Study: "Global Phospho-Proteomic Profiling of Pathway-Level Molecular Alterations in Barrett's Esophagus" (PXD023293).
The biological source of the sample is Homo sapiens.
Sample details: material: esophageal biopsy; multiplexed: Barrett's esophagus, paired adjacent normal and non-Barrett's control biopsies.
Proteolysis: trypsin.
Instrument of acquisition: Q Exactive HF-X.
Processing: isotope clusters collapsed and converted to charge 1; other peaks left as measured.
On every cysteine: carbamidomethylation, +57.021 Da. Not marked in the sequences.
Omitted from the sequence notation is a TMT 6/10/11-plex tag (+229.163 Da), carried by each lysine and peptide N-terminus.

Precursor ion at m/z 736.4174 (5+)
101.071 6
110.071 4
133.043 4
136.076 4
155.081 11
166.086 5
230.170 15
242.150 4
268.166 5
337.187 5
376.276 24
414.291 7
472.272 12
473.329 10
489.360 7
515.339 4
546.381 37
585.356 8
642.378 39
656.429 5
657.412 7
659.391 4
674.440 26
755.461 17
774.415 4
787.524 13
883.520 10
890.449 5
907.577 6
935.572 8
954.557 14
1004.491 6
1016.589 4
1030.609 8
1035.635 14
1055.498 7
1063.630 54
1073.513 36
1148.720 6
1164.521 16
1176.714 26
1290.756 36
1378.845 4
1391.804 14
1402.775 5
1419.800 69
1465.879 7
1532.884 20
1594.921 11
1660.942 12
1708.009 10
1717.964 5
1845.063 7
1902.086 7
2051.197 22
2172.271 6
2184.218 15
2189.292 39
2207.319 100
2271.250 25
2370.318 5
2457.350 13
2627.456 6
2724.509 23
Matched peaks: y1 +K (376.276); y2 +P (473.329); y9 (1378.845); y10 +S (1465.879); y11 +E (1594.921); y12 +L (1708.009); y13 +H (1845.063); y14 +G (1902.086); y17 +GPQ (2184.218); y18 +S (2271.250); y19 +V (2370.318); y20 +S (2457.350); y22 +GL (2627.456); y23 +P (2724.509); b3 +GGQ (472.272); b4 +I (585.356); b5 +G (642.378); b6 +L (755.461); b7 +Q (883.520); b8 +A (954.557); int PGL (268.166); imm Q (101.071); imm H (110.071); intact tag (230.170)
Putative IDs:
- GGQIGLQAPGLSVSGPQGHLESGSGKVTFPK (99%)
Modified residues: only the fixed ones; Molecular formula: C155[13C]12H272N41[15N]3O48; Calculated mass: 3677.0509 Da; Precursor error: -0.1 ppm; Share of listed intensity explained: 31%; Bonds covered: 19 of 30; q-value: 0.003; From protein: Neuroblast differentiation-associated protein AHNAK (AHNAK, Q09666); Position in protein: 5630-5660; Organism: Homo sapiens; Neutral mass: 3677.051 Da; Residues whose order the peaks leave open: G1-Q3, G10-L11, G15-Q17, G23-F29